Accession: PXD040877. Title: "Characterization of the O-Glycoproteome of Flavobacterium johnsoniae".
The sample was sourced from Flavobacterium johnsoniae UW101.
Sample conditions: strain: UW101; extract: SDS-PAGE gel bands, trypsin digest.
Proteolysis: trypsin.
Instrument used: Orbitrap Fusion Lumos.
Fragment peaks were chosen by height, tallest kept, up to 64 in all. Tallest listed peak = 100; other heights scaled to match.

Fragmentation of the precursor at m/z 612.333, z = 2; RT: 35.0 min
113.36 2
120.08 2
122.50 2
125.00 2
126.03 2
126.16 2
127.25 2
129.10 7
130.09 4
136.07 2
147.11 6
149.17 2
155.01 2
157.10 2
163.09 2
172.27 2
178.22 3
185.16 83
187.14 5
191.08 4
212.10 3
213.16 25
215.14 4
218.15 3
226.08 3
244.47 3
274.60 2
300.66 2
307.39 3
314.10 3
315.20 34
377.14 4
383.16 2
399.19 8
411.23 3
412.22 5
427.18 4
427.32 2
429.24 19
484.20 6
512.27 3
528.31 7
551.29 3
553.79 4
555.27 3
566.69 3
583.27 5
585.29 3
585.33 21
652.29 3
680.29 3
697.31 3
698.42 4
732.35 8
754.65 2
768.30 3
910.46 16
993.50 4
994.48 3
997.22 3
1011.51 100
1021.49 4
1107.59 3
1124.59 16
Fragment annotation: 129.10 [y1-H2O], 130.09 [y1-NH3], 147.11 [y1], 157.10 [int GV], 185.16 [a2], 187.14 [int LT-CO], 212.10 [int NP], 213.16 [b2], 215.14 [int LT], 218.15 [y2], 314.10 [int TN[-17.0265]D], 315.20 [y3], 383.16 [int N[-17.0265]DLG], 411.23 [y4-H2O], 412.22 [y4-NH3], 427.18 [int LTN[-17.0265]D], 429.24 [y4], 528.31 [y5], 553.79 [y11-H2O 2+], 585.33 [y6], 698.42 [y7], 910.46 [y9], 993.50 [y10-H2O], 994.48 [y10-NH3], 1011.51 [y10], 1124.59 [y11]
Peptide call: VLTN[-17.0265]DLGVNPAK
Probability correct: 0.75
Neutral mass: 1222.651 Da